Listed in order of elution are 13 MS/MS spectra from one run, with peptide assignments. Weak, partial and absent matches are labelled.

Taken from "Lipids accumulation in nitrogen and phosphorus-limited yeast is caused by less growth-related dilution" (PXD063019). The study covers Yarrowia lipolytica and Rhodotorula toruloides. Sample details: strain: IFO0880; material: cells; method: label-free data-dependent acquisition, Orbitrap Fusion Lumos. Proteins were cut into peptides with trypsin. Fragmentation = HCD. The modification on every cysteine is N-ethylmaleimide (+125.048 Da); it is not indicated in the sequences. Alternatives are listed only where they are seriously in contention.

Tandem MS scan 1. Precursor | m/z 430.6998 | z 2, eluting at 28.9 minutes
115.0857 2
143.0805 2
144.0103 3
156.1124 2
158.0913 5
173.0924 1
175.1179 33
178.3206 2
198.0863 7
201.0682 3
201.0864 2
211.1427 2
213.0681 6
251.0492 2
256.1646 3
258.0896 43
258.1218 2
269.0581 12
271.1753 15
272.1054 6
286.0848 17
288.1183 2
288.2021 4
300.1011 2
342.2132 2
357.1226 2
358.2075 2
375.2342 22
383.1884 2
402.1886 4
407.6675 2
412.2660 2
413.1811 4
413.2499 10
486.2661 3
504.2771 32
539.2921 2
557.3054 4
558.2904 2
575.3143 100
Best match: GCAESLR
Match confidence: 99%
Competing matches: none close
Formula: C34H57N11O13S
Calculated mass: 859.3858 Da
Intensity explained: 81%
Cleavages seen: 6 of 6
Annotation:
115.0857 2 ?
143.0805 2 ?
144.0103 3 ?
156.1124 2 ?
158.0913 5 y_1-NH3
173.0924 1 internal AE-CO
175.1179 33 y_1
178.3206 2 ?
198.0863 7 ?
201.0682 3 ?
201.0864 2 internal AE
211.1427 2 ?
213.0681 6 ?
251.0492 2 ?
256.1646 3 ?
258.0896 43 a_2
258.1218 2 ?
269.0581 12 ?
271.1753 15 y_2-NH3
272.1054 6 internal CA-CO
286.0848 17 b_2
288.1183 2 internal AES
288.2021 4 y_2
300.1011 2 internal CA
342.2132 2 ?
357.1226 2 b_3
358.2075 2 y_3-NH3
375.2342 22 y_3
383.1884 2 ?
402.1886 4 y_6^2
407.6675 2 ?
412.2660 2 ?
413.1811 4 ?
413.2499 10 ?
486.2661 3 y_4-H2O
504.2771 32 y_4
539.2921 2 ?
557.3054 4 y_5-H2O
558.2904 2 y_5-NH3
575.3143 100 y_5

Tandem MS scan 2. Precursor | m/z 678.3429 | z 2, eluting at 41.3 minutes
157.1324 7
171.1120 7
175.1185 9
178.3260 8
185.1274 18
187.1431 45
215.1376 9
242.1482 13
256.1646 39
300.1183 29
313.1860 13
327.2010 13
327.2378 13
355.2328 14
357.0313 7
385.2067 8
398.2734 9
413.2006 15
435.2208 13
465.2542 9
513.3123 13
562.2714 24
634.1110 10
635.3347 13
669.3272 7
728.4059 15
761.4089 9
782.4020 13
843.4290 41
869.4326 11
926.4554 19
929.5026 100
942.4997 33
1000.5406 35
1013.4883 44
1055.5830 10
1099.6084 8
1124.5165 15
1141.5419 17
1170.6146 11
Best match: TLQSGSFSINSSK
Match confidence: 99%
Competing matches: none close
Formula: C57H94N16O22
Calculated mass: 1354.6729 Da
Intensity explained: 32%
Cleavages seen: 7 of 12
Taxon: Rhodotorula toruloides
Annotation:
157.1324 7 ?
171.1120 7 ?
175.1185 9 ?
178.3260 8 ?
185.1274 18 ?
187.1431 45 a_2
215.1376 9 b_2
242.1482 13 ?
256.1646 39 ?
300.1183 29 ?
313.1860 13 ?
327.2010 13 ?
327.2378 13 ?
355.2328 14 ?
357.0313 7 ?
385.2067 8 ?
398.2734 9 ?
413.2006 15 b_4-NH3
435.2208 13 y_4
465.2542 9 ?
513.3123 13 ?
562.2714 24 y_11-H2O^2
634.1110 10 ?
635.3347 13 y_6
669.3272 7 ?
728.4059 15 ?
761.4089 9 ?
782.4020 13 y_7
843.4290 41 ?
869.4326 11 y_8
926.4554 19 y_9
929.5026 100 ?
942.4997 33 ?
1000.5406 35 ?
1013.4883 44 y_10
1055.5830 10 ?
1099.6084 8 ?
1124.5165 15 y_11-NH3
1141.5419 17 y_11
1170.6146 11 ?
Further peaks fit a co-eluting peptide: SPDLVDSQPAAVR/2 at m/z 677.85, with 175.1185 (y_1); 300.1183 (b_3); 513.3123 (y_5); 728.4059 (y_7); 843.4290 (y_8); 942.4997 (y_9); 1055.5830 (y_10); 1170.6146 (y_11)

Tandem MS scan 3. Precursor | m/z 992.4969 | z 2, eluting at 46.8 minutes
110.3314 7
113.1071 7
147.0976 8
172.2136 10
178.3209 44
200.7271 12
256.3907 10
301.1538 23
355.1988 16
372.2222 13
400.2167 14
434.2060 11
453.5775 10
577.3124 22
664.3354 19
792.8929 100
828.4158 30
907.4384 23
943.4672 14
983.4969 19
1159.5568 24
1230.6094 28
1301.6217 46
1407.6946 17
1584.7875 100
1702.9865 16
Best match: VASAAPSVAASEAAHSPFASR
Match confidence: 90%
Competing matches: none close
Formula: C85H134N26O29
Calculated mass: 1982.9810 Da
Intensity explained: 79%
Cleavages seen: 9 of 20
Taxon: Rhodotorula toruloides
Annotation:
110.3314 7 ?
113.1071 7 ?
147.0976 8 ?
172.2136 10 ?
178.3209 44 ?
200.7271 12 ?
256.3907 10 ?
301.1538 23 internal ASAA
355.1988 16 internal APSV
372.2222 13 a_5
400.2167 14 b_5
434.2060 11 ?
453.5775 10 ?
577.3124 22 y_5
664.3354 19 y_6
792.8929 100 y_16^2
828.4158 30 y_17^2
907.4384 23 y_19^2
943.4672 14 y_9
983.4969 19 precursor-H2O^2
1159.5568 24 y_11
1230.6094 28 y_12
1301.6217 46 y_13
1407.6946 17 b_16
1584.7875 100 y_16
1702.9865 16 ?

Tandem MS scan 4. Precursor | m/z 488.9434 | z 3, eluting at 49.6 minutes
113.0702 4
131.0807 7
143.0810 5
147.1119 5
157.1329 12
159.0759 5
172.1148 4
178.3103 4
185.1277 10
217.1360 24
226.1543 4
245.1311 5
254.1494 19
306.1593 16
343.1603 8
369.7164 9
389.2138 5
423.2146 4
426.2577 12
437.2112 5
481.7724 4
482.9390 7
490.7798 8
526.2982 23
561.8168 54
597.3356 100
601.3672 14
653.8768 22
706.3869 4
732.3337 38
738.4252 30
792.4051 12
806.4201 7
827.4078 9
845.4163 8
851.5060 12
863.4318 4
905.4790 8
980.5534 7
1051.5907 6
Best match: GTIAAAEIHLVNGAK
Match confidence: 99%
Competing matches: none close
Formula: C64H109N19O20
Calculated mass: 1463.8096 Da
Intensity explained: 71%
Cleavages seen: 10 of 14
Annotation:
113.0702 4 ?
131.0807 7 a_2
143.0810 5 internal AA
147.1119 5 y_1
157.1329 12 internal IA-CO
159.0759 5 b_2
172.1148 4 ?
178.3103 4 ?
185.1277 10 internal IA
217.1360 24 ?
226.1543 4 ?
245.1311 5 ?
254.1494 19 b_3-H2O
306.1593 16 ?
343.1603 8 internal AAAE
369.7164 9 y_7^2
389.2138 5 y_4
423.2146 4 ?
426.2577 12 y_8^2
437.2112 5 ?
481.7724 4 y_9-H2O^2
482.9390 7 precursor-H2O^3
490.7798 8 y_9^2
526.2982 23 y_10^2
561.8168 54 y_11^2
597.3356 100 y_12^2
601.3672 14 y_6
653.8768 22 y_13^2
706.3869 4 ?
732.3337 38 ?
738.4252 30 y_7
792.4051 12 ?
806.4201 7 ?
827.4078 9 ?
845.4163 8 ?
851.5060 12 y_8
863.4318 4 ?
905.4790 8 ?
980.5534 7 y_9
1051.5907 6 y_10

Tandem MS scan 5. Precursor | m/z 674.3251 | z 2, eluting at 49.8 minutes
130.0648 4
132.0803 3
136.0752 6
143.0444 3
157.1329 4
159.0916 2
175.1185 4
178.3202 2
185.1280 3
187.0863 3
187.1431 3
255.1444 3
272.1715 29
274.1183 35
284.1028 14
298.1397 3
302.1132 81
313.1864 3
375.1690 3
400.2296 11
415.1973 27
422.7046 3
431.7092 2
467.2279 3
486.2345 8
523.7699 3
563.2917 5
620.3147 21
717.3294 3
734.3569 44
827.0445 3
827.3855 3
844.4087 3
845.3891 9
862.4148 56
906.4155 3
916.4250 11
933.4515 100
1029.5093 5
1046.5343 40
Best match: DWLAQNGYQPR
Match confidence: 99%
Competing matches: none close
Formula: C60H86N18O18
Calculated mass: 1346.6367 Da
Intensity explained: 93%
Cleavages seen: 9 of 10
Annotation:
130.0648 4 ?
132.0803 3 ?
136.0752 6 Imm-Y
143.0444 3 ?
157.1329 4 internal LA-CO
159.0916 2 Imm-W
175.1185 4 y_1
178.3202 2 ?
185.1280 3 internal LA
187.0863 3 ?
187.1431 3 ?
255.1444 3 y_2-NH3
272.1715 29 y_2
274.1183 35 a_2
284.1028 14 b_2-H2O
298.1397 3 ?
302.1132 81 b_2
313.1864 3 internal LAQ
375.1690 3 ?
400.2296 11 y_3
415.1973 27 b_3
422.7046 3 ?
431.7092 2 y_7^2
467.2279 3 y_8^2
486.2345 8 b_4
523.7699 3 y_9^2
563.2917 5 y_4
620.3147 21 y_5
717.3294 3 y_6-NH3
734.3569 44 y_6
827.0445 3 ?
827.3855 3 ?
844.4087 3 ?
845.3891 9 y_7-NH3
862.4148 56 y_7
906.4155 3 ?
916.4250 11 y_8-NH3
933.4515 100 y_8
1029.5093 5 y_9-NH3
1046.5343 40 y_9

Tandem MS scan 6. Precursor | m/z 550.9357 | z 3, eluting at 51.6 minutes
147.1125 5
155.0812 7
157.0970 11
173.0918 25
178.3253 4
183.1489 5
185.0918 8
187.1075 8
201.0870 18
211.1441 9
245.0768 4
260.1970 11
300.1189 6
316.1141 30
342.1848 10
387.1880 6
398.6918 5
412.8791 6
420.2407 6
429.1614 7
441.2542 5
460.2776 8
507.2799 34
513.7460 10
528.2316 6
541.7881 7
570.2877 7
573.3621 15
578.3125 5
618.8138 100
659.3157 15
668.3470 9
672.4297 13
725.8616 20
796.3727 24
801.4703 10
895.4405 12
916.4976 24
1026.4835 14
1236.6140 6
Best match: AEDVPLMVHGTYYR
Match confidence: 99%
Competing matches: none close
Formula: C74H111N19O22S
Calculated mass: 1649.7872 Da
Intensity explained: 62%
Cleavages seen: 8 of 13
Annotation:
147.1125 5 ?
155.0812 7 ?
157.0970 11 ?
173.0918 25 a_2
178.3253 4 ?
183.1489 5 internal PL-CO
185.0918 8 ?
187.1075 8 ?
201.0870 18 b_2
211.1441 9 internal PL
245.0768 4 internal ED
260.1970 11 ?
300.1189 6 ?
316.1141 30 b_3
342.1848 10 internal PLM
387.1880 6 ?
398.6918 5 y_6^2
412.8791 6 ?
420.2407 6 ?
429.1614 7 ?
441.2542 5 internal VPLM
460.2776 8 ?
507.2799 34 ?
513.7460 10 y_8^2
528.2316 6 ?
541.7881 7 ?
570.2877 7 y_9^2
573.3621 15 ?
578.3125 5 internal PLMVH
618.8138 100 y_10^2
659.3157 15 y_5
668.3470 9 y_11^2
672.4297 13 ?
725.8616 20 y_12^2
796.3727 24 y_6
801.4703 10 ?
895.4405 12 y_7
916.4976 24 ?
1026.4835 14 y_8
1236.6140 6 y_10
Further peaks fit a co-eluting peptide: SPDEVIAEIK/2 at m/z 550.79, with 147.1125 (y_1); 185.0918 (b_2); 260.1970 (y_2); 300.1189 (b_3); 429.1614 (b_4); 460.2776 (y_4); 528.2316 (b_5); 573.3621 (y_5); 672.4297 (y_6); 801.4703 (y_7); 916.4976 (y_8)

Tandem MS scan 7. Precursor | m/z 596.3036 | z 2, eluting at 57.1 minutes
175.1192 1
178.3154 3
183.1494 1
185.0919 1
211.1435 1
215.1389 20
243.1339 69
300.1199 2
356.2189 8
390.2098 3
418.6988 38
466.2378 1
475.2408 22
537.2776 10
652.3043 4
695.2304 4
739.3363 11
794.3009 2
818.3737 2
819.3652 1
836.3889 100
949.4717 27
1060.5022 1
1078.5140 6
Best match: IELPSDFGASR
Match confidence: 99%
Competing matches: none close
Formula: C52H82N14O18
Calculated mass: 1190.5932 Da
Intensity explained: 98%
Cleavages seen: 8 of 10
Annotation:
175.1192 1 y_1
178.3154 3 ?
183.1494 1 internal LP-CO
185.0919 1 internal PS
211.1435 1 internal LP
215.1389 20 a_2
243.1339 69 b_2
300.1199 2 internal PSD
356.2189 8 b_3
390.2098 3 y_4
418.6988 38 y_8^2
466.2378 1 y_9-H2O^2
475.2408 22 y_9^2
537.2776 10 y_5
652.3043 4 y_6
695.2304 4 ?
739.3363 11 y_7
794.3009 2 ?
818.3737 2 y_8-H2O
819.3652 1 y_8-NH3
836.3889 100 y_8
949.4717 27 y_9
1060.5022 1 y_10-H2O
1078.5140 6 y_10

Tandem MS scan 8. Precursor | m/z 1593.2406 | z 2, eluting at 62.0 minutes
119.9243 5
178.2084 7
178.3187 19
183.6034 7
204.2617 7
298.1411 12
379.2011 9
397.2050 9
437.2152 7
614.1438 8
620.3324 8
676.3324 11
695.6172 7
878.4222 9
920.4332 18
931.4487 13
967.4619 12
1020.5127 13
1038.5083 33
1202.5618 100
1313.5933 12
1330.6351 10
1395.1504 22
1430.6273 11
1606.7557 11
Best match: EPVAPEATTAAPDESLFEQPGQGQDESASVK
Match confidence: 90%
Competing matches: none close
Formula: C135H209N35O54
Calculated mass: 3184.4684 Da
Intensity explained: 76%
Cleavages seen: 8 of 30
Taxon: Rhodotorula toruloides
Annotation:
119.9243 5 ?
178.2084 7 ?
178.3187 19 ?
183.6034 7 ?
204.2617 7 ?
298.1411 12 internal APE
379.2011 9 b_4-H2O
397.2050 9 b_4
437.2152 7 ?
614.1438 8 ?
620.3324 8 y_6
676.3324 11 b_7-H2O
695.6172 7 ?
878.4222 9 b_9-H2O
920.4332 18 y_9
931.4487 13 ?
967.4619 12 b_10
1020.5127 13 b_11-H2O
1038.5083 33 b_11
1202.5618 100 y_12
1313.5933 12 y_13-NH3
1330.6351 10 y_13
1395.1504 22 y_27^2
1430.6273 11 ?
1606.7557 11 y_15

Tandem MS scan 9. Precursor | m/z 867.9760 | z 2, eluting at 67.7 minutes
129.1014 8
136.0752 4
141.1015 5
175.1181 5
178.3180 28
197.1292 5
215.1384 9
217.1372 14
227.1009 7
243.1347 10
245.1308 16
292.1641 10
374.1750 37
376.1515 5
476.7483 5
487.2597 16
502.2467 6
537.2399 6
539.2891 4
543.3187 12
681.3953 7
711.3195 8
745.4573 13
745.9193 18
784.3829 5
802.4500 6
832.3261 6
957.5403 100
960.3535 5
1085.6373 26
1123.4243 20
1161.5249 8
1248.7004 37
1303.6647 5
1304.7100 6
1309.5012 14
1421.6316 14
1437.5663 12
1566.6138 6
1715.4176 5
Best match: MIEIYKPDSLIVGTR
Match confidence: 99%
Competing matches: none close
Formula: C78H131N19O23S
Calculated mass: 1733.9386 Da
Intensity explained: 64%
Cleavages seen: 8 of 14
Annotation:
129.1014 8 ?
136.0752 4 Imm-Y
141.1015 5 ?
175.1181 5 y_1
178.3180 28 ?
197.1292 5 ?
215.1384 9 internal IE-CO
217.1372 14 a_2
227.1009 7 ?
243.1347 10 internal IE
245.1308 16 b_2
292.1641 10 internal YK
374.1750 37 b_3
376.1515 5 ?
476.7483 5 ?
487.2597 16 b_4
502.2467 6 ?
537.2399 6 ?
539.2891 4 ?
543.3187 12 y_10^2
681.3953 7 y_12^2
711.3195 8 ?
745.4573 13 y_7
745.9193 18 y_13^2
784.3829 5 ?
802.4500 6 y_14^2
832.3261 6 ?
957.5403 100 y_9
960.3535 5 ?
1085.6373 26 y_10
1123.4243 20 ?
1161.5249 8 ?
1248.7004 37 y_11
1303.6647 5 ?
1304.7100 6 ?
1309.5012 14 ?
1421.6316 14 ?
1437.5663 12 ?
1566.6138 6 ?
1715.4176 5 ?

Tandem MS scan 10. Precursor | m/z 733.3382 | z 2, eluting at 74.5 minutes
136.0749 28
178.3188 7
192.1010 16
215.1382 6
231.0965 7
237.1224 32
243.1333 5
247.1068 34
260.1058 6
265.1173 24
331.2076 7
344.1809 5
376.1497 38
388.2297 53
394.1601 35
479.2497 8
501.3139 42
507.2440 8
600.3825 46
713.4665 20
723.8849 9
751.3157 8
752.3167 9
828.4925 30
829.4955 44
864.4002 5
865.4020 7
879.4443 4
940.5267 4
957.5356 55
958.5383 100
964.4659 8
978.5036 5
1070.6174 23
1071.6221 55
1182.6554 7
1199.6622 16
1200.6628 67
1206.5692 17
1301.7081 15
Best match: MQCVDVEFLEK
Match confidence: 90%
Competing matches: none close
Formula: C64H100N14O21S2
Calculated mass: 1464.6629 Da
Intensity explained: 3%
Cleavages seen: 3 of 10
Annotation:
136.0749 28 ?
178.3188 7 ?
192.1010 16 ?
215.1382 6 ?
231.0965 7 ?
237.1224 32 ?
243.1333 5 ?
247.1068 34 ?
260.1058 6 b_2
265.1173 24 ?
331.2076 7 ?
344.1809 5 ?
376.1497 38 ?
388.2297 53 ?
394.1601 35 ?
479.2497 8 ?
501.3139 42 ?
507.2440 8 ?
600.3825 46 ?
713.4665 20 ?
723.8849 9 ?
751.3157 8 ?
752.3167 9 ?
828.4925 30 ?
829.4955 44 ?
864.4002 5 ?
865.4020 7 ?
879.4443 4 y_7
940.5267 4 ?
957.5356 55 ?
958.5383 100 ?
964.4659 8 ?
978.5036 5 y_8
1070.6174 23 ?
1071.6221 55 ?
1182.6554 7 ?
1199.6622 16 ?
1200.6628 67 ?
1206.5692 17 y_9
1301.7081 15 ?
Further peaks fit a co-eluting peptide: YTEIEDIVIGGRV/2 at m/z 732.39, with 265.1173 (b_2); 331.2076 (y_3); 388.2297 (y_4); 394.1601 (b_3); 501.3139 (y_5); 507.2440 (b_4); 600.3825 (y_6); 713.4665 (y_7); 751.3157 (b_6); 828.4925 (y_8); 864.4002 (b_7); 957.5356 (y_9); 1070.6174 (y_10); 1199.6622 (y_11)

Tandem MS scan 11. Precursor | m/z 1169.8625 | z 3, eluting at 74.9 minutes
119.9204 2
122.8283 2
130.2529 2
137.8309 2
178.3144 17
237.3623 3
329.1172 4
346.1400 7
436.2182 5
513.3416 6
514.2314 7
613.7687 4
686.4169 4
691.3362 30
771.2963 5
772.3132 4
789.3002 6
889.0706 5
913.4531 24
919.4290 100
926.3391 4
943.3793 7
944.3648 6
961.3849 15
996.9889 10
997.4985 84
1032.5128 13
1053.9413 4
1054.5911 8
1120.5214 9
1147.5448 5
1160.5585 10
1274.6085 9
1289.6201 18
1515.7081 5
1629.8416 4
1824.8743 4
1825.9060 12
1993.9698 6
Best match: ATNGGDSGEATPSSSEANSLANSIEQLPMPSASSSR
Match confidence: 60%
Competing matches: none close
Annotation:
119.9204 2 ?
122.8283 2 ?
130.2529 2 ?
137.8309 2 ?
178.3144 17 ?
237.3623 3 ?
329.1172 4 ?
346.1400 7 ?
436.2182 5 y_4
513.3416 6 ?
514.2314 7 ?
613.7687 4 ?
686.4169 4 ?
691.3362 30 y_7
771.2963 5 b_9-H2O
772.3132 4 ?
789.3002 6 b_9
889.0706 5 ?
913.4531 24 ?
919.4290 100 y_9
926.3391 4 ?
943.3793 7 b_11-H2O
944.3648 6 b_11-NH3
961.3849 15 b_11
996.9889 10 ?
997.4985 84 ?
1032.5128 13 y_10
1053.9413 4 ?
1054.5911 8 ?
1120.5214 9 ?
1147.5448 5 ?
1160.5585 10 ?
1274.6085 9 ?
1289.6201 18 y_12
1515.7081 5 ?
1629.8416 4 ?
1824.8743 4 ?
1825.9060 12 ?
1993.9698 6 ?

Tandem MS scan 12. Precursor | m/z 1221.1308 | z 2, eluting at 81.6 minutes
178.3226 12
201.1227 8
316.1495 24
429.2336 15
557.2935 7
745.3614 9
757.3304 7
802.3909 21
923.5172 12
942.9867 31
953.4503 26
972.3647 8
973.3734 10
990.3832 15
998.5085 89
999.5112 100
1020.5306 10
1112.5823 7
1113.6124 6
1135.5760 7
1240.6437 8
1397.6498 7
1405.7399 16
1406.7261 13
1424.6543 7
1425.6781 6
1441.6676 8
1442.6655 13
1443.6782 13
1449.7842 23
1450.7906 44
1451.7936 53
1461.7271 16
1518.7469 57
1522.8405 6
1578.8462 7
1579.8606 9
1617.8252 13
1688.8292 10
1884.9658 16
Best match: SLDIQPVAVGPTQDGLFNDEVVK
Match confidence: 90%
Competing matches: none close
Formula: C108H173N27O37
Calculated mass: 2440.2486 Da
Intensity explained: 41%
Cleavages seen: 10 of 22
Annotation:
178.3226 12 ?
201.1227 8 b_2
316.1495 24 b_3
429.2336 15 b_4
557.2935 7 b_5
745.3614 9 ?
757.3304 7 ?
802.3909 21 ?
923.5172 12 b_9
942.9867 31 y_18^2
953.4503 26 ?
972.3647 8 ?
973.3734 10 ?
990.3832 15 ?
998.5085 89 y_19-NH3^2
999.5112 100 ?
1020.5306 10 y_9
1112.5823 7 ?
1113.6124 6 ?
1135.5760 7 y_10
1240.6437 8 ?
1397.6498 7 ?
1405.7399 16 ?
1406.7261 13 ?
1424.6543 7 ?
1425.6781 6 ?
1441.6676 8 ?
1442.6655 13 ?
1443.6782 13 ?
1449.7842 23 ?
1450.7906 44 ?
1451.7936 53 ?
1461.7271 16 y_13
1518.7469 57 y_14
1522.8405 6 ?
1578.8462 7 ?
1579.8606 9 ?
1617.8252 13 y_15
1688.8292 10 y_16
1884.9658 16 y_18

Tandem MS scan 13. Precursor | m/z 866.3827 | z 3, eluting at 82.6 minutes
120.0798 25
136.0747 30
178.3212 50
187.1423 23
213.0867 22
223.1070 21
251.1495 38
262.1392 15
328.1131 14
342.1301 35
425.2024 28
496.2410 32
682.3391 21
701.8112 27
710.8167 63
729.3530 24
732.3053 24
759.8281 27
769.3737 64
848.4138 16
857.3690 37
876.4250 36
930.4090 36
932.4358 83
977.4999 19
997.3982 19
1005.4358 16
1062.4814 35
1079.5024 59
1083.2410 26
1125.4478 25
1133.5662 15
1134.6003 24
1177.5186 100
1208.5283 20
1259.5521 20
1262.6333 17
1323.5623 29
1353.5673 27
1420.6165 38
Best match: LHISYDFGEDPDEFYSSVAYDK
Match confidence: 99%
Competing matches: none close
Formula: C119H161N25O41
Calculated mass: 2596.1282 Da
Intensity explained: 68%
Cleavages seen: 14 of 21
Taxon: Rhodotorula toruloides
Annotation:
120.0798 25 Imm-F
136.0747 30 Imm-Y
178.3212 50 ?
187.1423 23 ?
213.0867 22 internal DP
223.1070 21 ?
251.1495 38 b_2
262.1392 15 y_2
328.1131 14 internal DPD
342.1301 35 internal EDP
425.2024 28 y_3
496.2410 32 y_4
682.3391 21 y_6
701.8112 27 y_12-H2O^2
710.8167 63 y_12^2
729.3530 24 b_6
732.3053 24 ?
759.8281 27 b_13^2
769.3737 64 y_7
848.4138 16 ?
857.3690 37 ?
876.4250 36 b_7
930.4090 36 ?
932.4358 83 y_8
977.4999 19 ?
997.3982 19 ?
1005.4358 16 ?
1062.4814 35 b_9
1079.5024 59 y_9
1083.2410 26 ?
1125.4478 25 ?
1133.5662 15 ?
1134.6003 24 ?
1177.5186 100 b_10
1208.5283 20 y_10
1259.5521 20 ?
1262.6333 17 ?
1323.5623 29 y_11
1353.5673 27 ?
1420.6165 38 y_12